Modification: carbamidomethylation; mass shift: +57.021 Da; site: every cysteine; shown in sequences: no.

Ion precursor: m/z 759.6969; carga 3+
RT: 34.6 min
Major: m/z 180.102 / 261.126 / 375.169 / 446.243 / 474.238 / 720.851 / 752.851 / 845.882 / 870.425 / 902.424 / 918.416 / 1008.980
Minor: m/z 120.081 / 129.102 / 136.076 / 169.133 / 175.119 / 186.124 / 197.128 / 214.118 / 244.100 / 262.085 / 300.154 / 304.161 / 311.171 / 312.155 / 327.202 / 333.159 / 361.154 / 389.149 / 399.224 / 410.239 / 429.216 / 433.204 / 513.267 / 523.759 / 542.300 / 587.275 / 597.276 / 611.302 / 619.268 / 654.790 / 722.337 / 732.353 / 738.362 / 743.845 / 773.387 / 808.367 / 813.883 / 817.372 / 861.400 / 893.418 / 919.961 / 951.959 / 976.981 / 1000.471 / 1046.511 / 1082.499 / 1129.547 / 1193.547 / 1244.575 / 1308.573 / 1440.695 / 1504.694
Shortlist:
1. IM[Oxidation]NVLGEPVDM[Oxidation]KGEIGEEER | confident
Mods: oxidation on M2 and oxidation on M11 | Chemical formula: C94H157N25O36S2 | Precursor mass error: +1.1 ppm | Matched intensity: 86% | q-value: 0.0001 | Residues the ladder does not order: P8-V9, G16-E17
Annotation:
175.119 → y1
186.124 → int. KG
197.128 → b2-CH4SO
214.118 → int. NV
261.126 → b2
262.085 → int. M[Oxidation]N
300.154 → int. LGE
304.161 → y2
311.171 → b3-CH4SO
312.155 → int. PVD
327.202 → int. NVL
333.159 → int. M[Oxidation]KG
361.154 → int. M[Oxidation]NV
375.169 → b3
399.224 → int. VLGE
410.239 → b4-CH4SO
433.204 → y3
446.243 → a4
474.238 → b4
523.759 → y9(2+)
597.276 → y10(2+)
619.268 → y5
654.790 → y11(2+)
720.851 → y13-CH4SO(2+)
732.353 → y6
738.362 → precursor-CH4SO(3+)
743.845 → y13-H2O(2+)
752.851 → y13(2+)
773.387 → b7
808.367 → y14-H2O(2+)
813.883 → y15-CH4SO(2+)
817.372 → y14(2+)
845.882 → y15(2+)
861.400 → y7
870.425 → y16-CH4SO(2+)
893.418 → y16-H2O(2+)
902.424 → y16(2+)
918.416 → y8
919.961 → y17-CH4SO(2+)
951.959 → y17(2+)
976.981 → y18-CH4SO(2+)
1000.471 → y18-NH3(2+)
1008.980 → y18(2+)
1046.511 → y9
1082.499 → y19(2+)
1129.547 → y10-CH4SO
1193.547 → y10
1244.575 → y11-CH4SO
1308.573 → y11
1440.695 → y13-CH4SO
1504.694 → y13

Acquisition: Enzyme: trypsin. Which instrument and fragmentation? Orbitrap Exploris 480 and HCD.